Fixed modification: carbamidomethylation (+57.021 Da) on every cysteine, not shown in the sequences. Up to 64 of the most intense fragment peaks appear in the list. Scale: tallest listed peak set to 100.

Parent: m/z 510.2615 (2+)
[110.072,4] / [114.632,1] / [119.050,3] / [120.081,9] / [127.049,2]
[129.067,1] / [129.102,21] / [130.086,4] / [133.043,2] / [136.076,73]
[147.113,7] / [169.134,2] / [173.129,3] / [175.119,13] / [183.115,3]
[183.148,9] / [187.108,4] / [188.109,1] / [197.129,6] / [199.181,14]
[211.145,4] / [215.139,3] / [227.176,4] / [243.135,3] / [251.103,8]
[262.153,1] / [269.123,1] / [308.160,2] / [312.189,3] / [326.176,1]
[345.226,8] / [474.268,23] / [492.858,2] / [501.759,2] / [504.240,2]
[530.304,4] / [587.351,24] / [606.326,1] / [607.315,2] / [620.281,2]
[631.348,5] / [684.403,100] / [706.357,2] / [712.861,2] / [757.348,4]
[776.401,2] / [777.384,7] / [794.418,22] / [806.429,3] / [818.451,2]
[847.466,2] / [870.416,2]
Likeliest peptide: GDYPLEAVR 99%
Modifications: none | Elemental formula: C45H70N12O15 | Mass error: +0.1 ppm | Intensity explained: 60% | Bonds covered: 6 of 8 | Measured neutral mass: 1018.508 Da
Explained peaks: 136.076 imm. Y; 175.119 y1+; 183.148 internal-PL-CO; 211.145 internal-PL; 215.139 internal-LE-CO; 243.135 internal-LE; 345.226 y3+; 474.268 y4+; 587.351 y5+; 684.403 y6+; 847.466 y7+

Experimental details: Sample: Bos taurus. Sample conditions: material: primary hepatocytes; treatment: BCAA supplementation (33% extra valine, leucine, isoleucine); medium: serum-free medium mimicking early postpartum plasma with 1 mM fatty acids; time: 72 h. The digest was prepared with trypsin. Source instrument: Q Exactive.